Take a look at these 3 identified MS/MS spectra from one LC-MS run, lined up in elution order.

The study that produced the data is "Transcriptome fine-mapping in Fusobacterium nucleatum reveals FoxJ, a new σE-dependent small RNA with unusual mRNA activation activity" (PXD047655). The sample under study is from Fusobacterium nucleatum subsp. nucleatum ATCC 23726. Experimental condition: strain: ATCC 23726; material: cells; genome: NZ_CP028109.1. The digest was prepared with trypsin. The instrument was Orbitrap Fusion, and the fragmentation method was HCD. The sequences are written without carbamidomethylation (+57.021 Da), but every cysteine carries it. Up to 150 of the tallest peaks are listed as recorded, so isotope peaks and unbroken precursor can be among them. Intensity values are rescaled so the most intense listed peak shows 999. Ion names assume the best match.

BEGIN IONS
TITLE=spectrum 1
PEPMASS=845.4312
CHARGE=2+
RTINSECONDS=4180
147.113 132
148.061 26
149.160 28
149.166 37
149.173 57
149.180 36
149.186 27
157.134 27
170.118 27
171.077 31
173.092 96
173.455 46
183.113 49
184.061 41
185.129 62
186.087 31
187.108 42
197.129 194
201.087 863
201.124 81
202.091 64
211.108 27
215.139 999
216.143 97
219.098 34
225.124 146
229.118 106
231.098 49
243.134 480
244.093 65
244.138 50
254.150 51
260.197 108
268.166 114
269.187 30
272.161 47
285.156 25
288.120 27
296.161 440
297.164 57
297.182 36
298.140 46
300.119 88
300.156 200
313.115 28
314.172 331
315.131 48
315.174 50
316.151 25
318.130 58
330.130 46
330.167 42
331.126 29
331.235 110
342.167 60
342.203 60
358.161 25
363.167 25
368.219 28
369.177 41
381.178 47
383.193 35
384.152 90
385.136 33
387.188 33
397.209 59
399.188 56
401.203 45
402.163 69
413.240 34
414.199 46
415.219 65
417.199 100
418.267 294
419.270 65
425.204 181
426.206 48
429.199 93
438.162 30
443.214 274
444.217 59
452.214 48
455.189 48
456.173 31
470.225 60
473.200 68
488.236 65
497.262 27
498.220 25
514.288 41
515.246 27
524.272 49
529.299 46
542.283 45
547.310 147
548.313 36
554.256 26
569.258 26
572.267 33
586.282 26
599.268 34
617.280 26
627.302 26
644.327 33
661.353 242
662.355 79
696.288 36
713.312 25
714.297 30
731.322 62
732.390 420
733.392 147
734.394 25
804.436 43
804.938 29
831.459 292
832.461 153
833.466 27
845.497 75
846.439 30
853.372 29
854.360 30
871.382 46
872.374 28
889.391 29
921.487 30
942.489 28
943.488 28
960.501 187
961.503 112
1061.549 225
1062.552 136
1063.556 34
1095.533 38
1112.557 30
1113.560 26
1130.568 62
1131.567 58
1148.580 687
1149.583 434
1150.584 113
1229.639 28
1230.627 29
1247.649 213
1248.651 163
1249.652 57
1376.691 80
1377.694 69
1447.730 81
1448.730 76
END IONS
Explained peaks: y1+ +K (147.113) | y2+ +I (260.197) | y3+ +A (331.235) | y4+ +S (418.267) | y5+ +E (547.310) | y6+ +N (661.353) | y7+ +A (732.390) | y8+ +V (831.459) | y9+ +E (960.501) | y10+ +T (1061.549) | y11+ +S (1148.580) | y12+ +V (1247.649) | y13+ +E (1376.691) | y14+ +A (1447.730) | b2+ +EI (243.134) | b3+ +A (314.172) | b4+ +E (443.214) | b5+ +V (542.283) | y5-H2O+ (529.299) | y6-NH3+ (644.327) | y9-H2O+ (942.489) | y11-H2O+ (1130.568) | y12-H2O+ (1229.639) | y12-NH3+ (1230.627) | b2-H2O+ (225.124) | b3-H2O+ (296.161) | b4-H2O+ (425.204) | b5-H2O+ (524.272) | a2+ (215.139) | a4+ (415.219) | a5+ (514.288) | int IA-CO (157.134) | int AE-CO (173.092) | int IA (185.129) | int AN (186.087) | int VS (187.108) | int AE (201.087) | int EV-CO (201.124) | int EV-H2O (211.108) | int EV (229.118) | int TE (231.098) | int NE (244.093) | int SAI-H2O (254.150) | int SAI (272.161) | int VAN (285.156) | int ESA (288.120) | int EVS-H2O (298.140) | int STE-H2O (300.119) | int AEV (300.156) | int NES-H2O (313.115) | int ANE (315.131) | int EVS (316.151) | int STE (318.130) | int TEV (330.167) | int NES (331.126) | int AEVS (387.188) | int TEVA (401.203) | int ANES (402.163) | int IAEV (413.240) | int EVAN (414.199) | int EVST (417.199) | int AE iso1 (202.091) | a2+ iso1 (216.143) | b2+ iso1 (244.138) | b3-H2O+ iso1 (297.164) | b3+ iso1 (315.174) | y4+ iso1 (419.270) | b4-H2O+ iso1 (426.206) | b4+ iso1 (444.217) | y5+ iso1 (548.313) | y6+ iso1 (662.355) | y7+ iso1 (733.392) | y7+ iso2 (734.394) | y8+ iso1 (832.461) | y8+ iso2 (833.466) | y9-H2O+ iso1 (943.488) | y9+ iso1 (961.503) | y10+ iso1 (1062.552) | y10+ iso2 (1063.556) | y11-H2O+ iso1 (1131.567) | y11+ iso1 (1149.583) | y11+ iso2 (1150.584) | y12+ iso1 (1248.651) | y12+ iso2 (1249.652) | y13+ iso1 (1377.694) | y14+ iso1 (1448.730)
Assignment: EIAEVSTEVANESAIK
Confidence in the match: 0.99
Competing matches: none in contention
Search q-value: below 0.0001
Measured neutral mass: 1688.848 Da

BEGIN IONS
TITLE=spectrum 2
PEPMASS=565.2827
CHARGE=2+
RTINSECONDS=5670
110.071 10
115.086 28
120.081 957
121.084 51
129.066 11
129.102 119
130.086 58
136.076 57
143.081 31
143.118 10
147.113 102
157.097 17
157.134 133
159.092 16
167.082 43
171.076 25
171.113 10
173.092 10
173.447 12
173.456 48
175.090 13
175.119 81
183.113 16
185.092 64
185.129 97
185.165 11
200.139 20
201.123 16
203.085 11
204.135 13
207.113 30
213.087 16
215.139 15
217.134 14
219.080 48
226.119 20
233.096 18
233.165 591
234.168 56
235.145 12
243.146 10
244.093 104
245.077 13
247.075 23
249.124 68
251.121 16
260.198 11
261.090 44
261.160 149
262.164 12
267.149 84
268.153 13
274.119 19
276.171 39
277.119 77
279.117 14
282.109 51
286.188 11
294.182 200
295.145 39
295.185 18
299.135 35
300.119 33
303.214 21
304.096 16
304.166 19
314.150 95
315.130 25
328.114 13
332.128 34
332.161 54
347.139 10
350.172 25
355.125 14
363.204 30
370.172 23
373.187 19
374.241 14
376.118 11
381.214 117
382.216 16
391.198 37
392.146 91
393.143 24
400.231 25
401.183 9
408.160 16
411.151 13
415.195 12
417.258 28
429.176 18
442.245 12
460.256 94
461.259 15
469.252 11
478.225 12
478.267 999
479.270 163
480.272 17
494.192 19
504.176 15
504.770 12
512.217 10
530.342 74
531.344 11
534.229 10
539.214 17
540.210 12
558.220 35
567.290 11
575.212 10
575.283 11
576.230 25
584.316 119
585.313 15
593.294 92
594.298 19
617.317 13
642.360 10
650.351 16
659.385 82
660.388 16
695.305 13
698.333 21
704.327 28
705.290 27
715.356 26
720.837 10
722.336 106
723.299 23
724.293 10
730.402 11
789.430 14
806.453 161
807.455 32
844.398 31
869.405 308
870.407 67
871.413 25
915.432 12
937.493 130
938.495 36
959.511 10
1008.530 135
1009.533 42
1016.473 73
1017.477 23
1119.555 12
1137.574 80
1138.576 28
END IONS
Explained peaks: y1+ +K (147.113) | y2+ +F (294.182) | y3+ +S (381.214) | y4+ +P (478.267) | y5+ +D (593.294) | y6+ +E (722.336) | y7+ +F (869.405) | y8+ +F (1016.473) | b2+ +LF (261.160) | y1-H2O+ (129.102) | y1-NH3+ (130.086) | y2-H2O+ (276.171) | y3-H2O+ (363.204) | y4-H2O+ (460.256) | y5-H2O+ (575.283) | y6-H2O+ (704.327) | b2-H2O+ (243.146) | a2+ (233.165) | int PS-CO (157.097) | int PS-H2O (167.082) | int PS (185.092) | int DP (213.087) | int ED (245.077) | int FE-CO (249.124) | int FF-CO (267.149) | int FE (277.119) | int DPS-H2O (282.109) | int FF (295.145) | int DPS (300.119) | int PSF-H2O (314.150) | int PSF (332.161) | int FED (392.146) | int FFED (539.214) | immonium F (120.081) | immonium F iso1 (121.084) | a2+ iso1 (234.168) | b2+ iso1 (262.164) | int FF-CO iso1 (268.153) | y2+ iso1 (295.185) | y3+ iso1 (382.216) | y4-H2O+ iso1 (461.259) | y4+ iso1 (479.270) | y4+ iso2 (480.272) | y5+ iso1 (594.298) | y7+ iso1 (870.407) | y7+ iso2 (871.413) | y8+ iso1 (1017.477)
Assignment: LFFEDPSFK
Confidence in the match: 0.99
Competing matches: none in contention
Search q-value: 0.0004
Measured neutral mass: 1128.551 Da
Further peaks fit a co-eluting peptide: RIAAGDMEAMFELNK/3 at m/z 565.95, with y3+ (374.241) | b6+ (584.316) | y5+ (650.351) | b7+ (715.356) | b8+ (844.398) | b9+ (915.432)

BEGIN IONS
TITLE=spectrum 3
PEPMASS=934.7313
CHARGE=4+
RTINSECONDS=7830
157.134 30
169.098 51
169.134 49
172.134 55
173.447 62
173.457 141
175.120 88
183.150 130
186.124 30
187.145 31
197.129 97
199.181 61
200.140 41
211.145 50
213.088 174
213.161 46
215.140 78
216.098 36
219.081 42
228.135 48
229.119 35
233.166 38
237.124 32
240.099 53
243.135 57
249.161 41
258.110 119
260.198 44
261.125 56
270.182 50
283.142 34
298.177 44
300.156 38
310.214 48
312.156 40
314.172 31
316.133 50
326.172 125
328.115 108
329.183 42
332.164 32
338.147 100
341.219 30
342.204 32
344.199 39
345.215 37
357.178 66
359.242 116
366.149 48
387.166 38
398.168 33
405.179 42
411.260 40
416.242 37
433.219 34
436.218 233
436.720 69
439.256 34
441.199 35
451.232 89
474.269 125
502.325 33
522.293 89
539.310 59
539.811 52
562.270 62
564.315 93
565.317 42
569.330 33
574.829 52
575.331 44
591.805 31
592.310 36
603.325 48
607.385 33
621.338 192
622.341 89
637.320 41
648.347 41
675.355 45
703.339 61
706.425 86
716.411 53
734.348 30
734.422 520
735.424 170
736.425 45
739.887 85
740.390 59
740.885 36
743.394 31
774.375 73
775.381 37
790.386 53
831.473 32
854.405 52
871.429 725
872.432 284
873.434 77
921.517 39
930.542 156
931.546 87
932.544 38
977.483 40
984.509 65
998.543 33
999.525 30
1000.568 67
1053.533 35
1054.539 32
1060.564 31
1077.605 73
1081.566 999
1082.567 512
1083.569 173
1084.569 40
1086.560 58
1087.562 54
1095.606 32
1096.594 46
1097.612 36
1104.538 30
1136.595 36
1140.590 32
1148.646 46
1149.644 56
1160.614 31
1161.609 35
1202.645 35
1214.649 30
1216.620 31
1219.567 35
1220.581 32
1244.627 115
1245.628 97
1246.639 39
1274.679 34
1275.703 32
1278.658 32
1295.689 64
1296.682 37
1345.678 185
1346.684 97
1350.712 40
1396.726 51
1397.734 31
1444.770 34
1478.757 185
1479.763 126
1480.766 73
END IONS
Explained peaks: y1+ +R (175.120) | y3+ +AI (359.242) | y4+ +D (474.269) | y6+ +ND (703.339) | y7+ +A (774.375) | y8+ +P (871.429) | y8++ (436.218) | y9+ +I (984.509) | y10+ +P (1081.566) | y11+ +Y (1244.627) | y12+ +T (1345.678) | b3+ +EAH (338.147) | b4+ +L (451.232) | b5+ +L (564.315) | b6+ +G (621.338) | b7+ +I (734.422) | b8+ +P (831.473) | b8++ (416.242) | b9+ +V (930.542) | b10+ +F (1077.605) | b10++ (539.310) | b11+ +A (1148.646) | b11++ (574.829) | b12+ +M[Oxidation] (1295.689) | b12++ (648.347) | y8-NH3+ (854.405) | b4-H2O+ (433.219) | b6-H2O+ (603.325) | b7-H2O+ (716.411) | a7+ (706.425) | int PA (169.098) | int PV-CO (169.134) | int IP-CO (183.150) | int IT-CO (187.145) | int PV (197.129) | int IP (211.145) | int DP (213.088) | int IT (215.140) | int TN (216.098) | int AM[Oxidation] (219.081) | int ID (229.119) | int M[Oxidation]I (261.125) | int PAN (283.142) | int DAI (300.156) | int IPV (310.214) | int VDP (312.156) | int PDL (326.172) | int DPD (328.115) | int AM[Oxidation]I (332.164) | int DLI (342.204) | int PVF (344.199) | int FAM[Oxidation] (366.149) | int PAND (398.168) | int PDLI (439.256) | int DPDL (441.199) | int PVFAM[Oxidation] (562.270) | int PVFAM[Oxidation]I (675.355) | y8++ iso1 (436.720) | b10++ iso1 (539.811) | b5+ iso1 (565.317) | b11++ iso1 (575.331) | b6+ iso1 (622.341) | b7+ iso1 (735.424) | b7+ iso2 (736.425) | y7+ iso1 (775.381) | y8+ iso1 (872.432) | y8+ iso2 (873.434) | b9+ iso1 (931.546) | b9+ iso2 (932.544) | y10+ iso1 (1082.567) | y10+ iso2 (1083.569) | y10+ iso3 (1084.569) | b11+ iso1 (1149.644) | y11+ iso1 (1245.628) | y11+ iso2 (1246.639) | b12+ iso1 (1296.682) | y12+ iso1 (1346.684)
Assignment: EAHLLGIPVFAM[Oxidation]IDTNVDPDLITYPIPANDDAIR
Confidence in the match: 0.99
Competing matches: none in contention
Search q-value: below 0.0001
Measured neutral mass: 3734.896 Da